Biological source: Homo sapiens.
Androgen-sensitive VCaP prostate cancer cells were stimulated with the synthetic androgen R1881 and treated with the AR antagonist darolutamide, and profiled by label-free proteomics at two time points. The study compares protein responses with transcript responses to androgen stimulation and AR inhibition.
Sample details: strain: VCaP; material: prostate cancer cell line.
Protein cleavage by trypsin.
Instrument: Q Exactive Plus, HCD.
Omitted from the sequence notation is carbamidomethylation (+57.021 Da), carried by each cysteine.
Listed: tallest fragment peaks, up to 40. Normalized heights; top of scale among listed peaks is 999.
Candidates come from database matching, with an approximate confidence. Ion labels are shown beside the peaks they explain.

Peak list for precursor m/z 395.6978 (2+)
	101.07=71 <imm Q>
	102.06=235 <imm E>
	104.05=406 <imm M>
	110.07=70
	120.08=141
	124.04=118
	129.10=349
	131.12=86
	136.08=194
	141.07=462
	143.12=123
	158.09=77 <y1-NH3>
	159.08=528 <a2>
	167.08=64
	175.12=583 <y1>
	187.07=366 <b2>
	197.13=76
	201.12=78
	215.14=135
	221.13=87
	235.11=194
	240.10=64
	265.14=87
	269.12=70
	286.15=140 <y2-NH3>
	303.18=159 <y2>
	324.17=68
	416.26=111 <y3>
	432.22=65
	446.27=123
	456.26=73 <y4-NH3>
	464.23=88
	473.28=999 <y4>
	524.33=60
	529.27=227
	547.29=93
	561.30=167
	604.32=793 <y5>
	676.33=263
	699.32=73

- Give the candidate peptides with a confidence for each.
  GEMGLQR
ID confidence: confident

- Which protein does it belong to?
  Peptide-N(4)-(N-acetyl-beta-glucosaminyl)asparagine amidase (NGLY1, Q96IV0), residues 470 to 476.

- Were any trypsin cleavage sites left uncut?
  No missed sites.

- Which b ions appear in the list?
  b2.

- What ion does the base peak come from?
  Ion y4 is the peak at m/z 473.28: the last 4 residues (GLQR), charge 1+.